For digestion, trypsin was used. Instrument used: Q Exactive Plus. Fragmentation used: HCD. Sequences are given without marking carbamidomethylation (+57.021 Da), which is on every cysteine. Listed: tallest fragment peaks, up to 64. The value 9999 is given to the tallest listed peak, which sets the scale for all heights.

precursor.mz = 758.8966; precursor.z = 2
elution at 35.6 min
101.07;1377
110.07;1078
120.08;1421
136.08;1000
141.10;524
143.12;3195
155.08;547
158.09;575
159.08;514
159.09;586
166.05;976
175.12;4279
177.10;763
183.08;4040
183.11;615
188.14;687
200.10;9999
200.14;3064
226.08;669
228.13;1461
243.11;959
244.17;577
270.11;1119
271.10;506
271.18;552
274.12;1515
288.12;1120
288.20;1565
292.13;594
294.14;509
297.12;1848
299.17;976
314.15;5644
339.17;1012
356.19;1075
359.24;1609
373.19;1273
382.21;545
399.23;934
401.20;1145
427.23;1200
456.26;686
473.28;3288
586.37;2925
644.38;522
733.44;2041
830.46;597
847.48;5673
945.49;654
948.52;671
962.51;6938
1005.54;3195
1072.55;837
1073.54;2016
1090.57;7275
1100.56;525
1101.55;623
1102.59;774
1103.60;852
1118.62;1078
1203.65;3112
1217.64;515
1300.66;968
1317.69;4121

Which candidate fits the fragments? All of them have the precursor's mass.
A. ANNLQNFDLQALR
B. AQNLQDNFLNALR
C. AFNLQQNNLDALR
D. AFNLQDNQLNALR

The answer is AQNLQDNFLNALR, option B. Series b and y, matched ions: 4 for A, 14 for B, 3 for C and 5 for D.

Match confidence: 99%
Matched peaks:
m/z 175.12: y1
m/z 288.20: y2
m/z 359.24: y3
m/z 473.28: y4
m/z 586.37: y5
m/z 733.44: y6
m/z 847.48: y7
m/z 962.51: y8
m/z 1090.57: y9
m/z 1203.65: y10
m/z 1317.69: y11
m/z 200.10: b2
m/z 314.15: b3
m/z 427.23: b4
m/z 158.09: y1-NH3
m/z 271.18: y2-NH3
m/z 456.26: y4-NH3
m/z 830.46: y7-NH3
m/z 945.49: y8-NH3
m/z 1072.55: y9-H2O
m/z 1073.54: y9-NH3
m/z 1300.66: y11-NH3
m/z 183.08: b2-NH3
m/z 297.12: b3-NH3
m/z 399.23: a4
m/z 200.14: int NL-CO
m/z 228.13: int NL
m/z 243.11: int QN
m/z 299.17: int LNA
m/z 356.19: int QNL
m/z 101.07: immonium Q
m/z 120.08: immonium F